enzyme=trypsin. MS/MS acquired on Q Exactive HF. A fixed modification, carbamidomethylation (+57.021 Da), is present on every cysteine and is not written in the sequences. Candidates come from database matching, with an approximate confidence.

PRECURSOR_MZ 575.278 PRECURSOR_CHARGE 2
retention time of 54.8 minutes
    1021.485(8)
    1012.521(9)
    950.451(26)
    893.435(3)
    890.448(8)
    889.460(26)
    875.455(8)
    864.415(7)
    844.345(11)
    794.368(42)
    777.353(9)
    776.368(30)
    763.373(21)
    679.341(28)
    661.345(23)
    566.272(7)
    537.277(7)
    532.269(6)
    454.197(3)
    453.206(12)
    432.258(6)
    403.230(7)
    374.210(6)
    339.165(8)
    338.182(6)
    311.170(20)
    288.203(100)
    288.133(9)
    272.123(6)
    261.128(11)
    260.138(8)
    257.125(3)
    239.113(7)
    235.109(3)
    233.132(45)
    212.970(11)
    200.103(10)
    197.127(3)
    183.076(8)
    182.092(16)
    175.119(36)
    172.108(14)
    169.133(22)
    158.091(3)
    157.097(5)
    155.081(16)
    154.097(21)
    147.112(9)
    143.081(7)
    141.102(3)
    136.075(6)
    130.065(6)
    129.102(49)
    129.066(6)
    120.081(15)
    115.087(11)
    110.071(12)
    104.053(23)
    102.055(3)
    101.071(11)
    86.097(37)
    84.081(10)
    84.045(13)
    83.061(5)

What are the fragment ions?
175.119 → y(1) +R
288.203 → y(2) +I
403.230 → y(3) +D
532.269 → y(4) +E
679.341 → y(5) +F
794.368 → y(6) +D
893.435 → y(7) +V
950.451 → y(8) +G
1021.485 → y(9) +A
200.103 → b(2) +QA
257.125 → b(3) +G
158.091 → y(1)-NH3
182.092 → b(2)-H2O
183.076 → b(2)-NH3
239.113 → b(3)-H2O
338.182 → b(4)-H2O
339.165 → b(4)-NH3
453.206 → b(5)-H2O
454.197 → b(5)-NH3
844.345 → b(8)-H2O
101.071 → a(1)
172.108 → a(2)
566.272 → p-H2O^2
129.066 → int AG
129.102 → int GV-CO
157.097 → int GV
272.123 → int GVD
84.045 → imm(E-H2O)
86.097 → imm(L/I)
102.055 → imm(E)
120.081 → imm(F)

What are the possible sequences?
- QAGVDFEDIR: 99%

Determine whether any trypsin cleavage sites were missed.
Missed cleavages: none.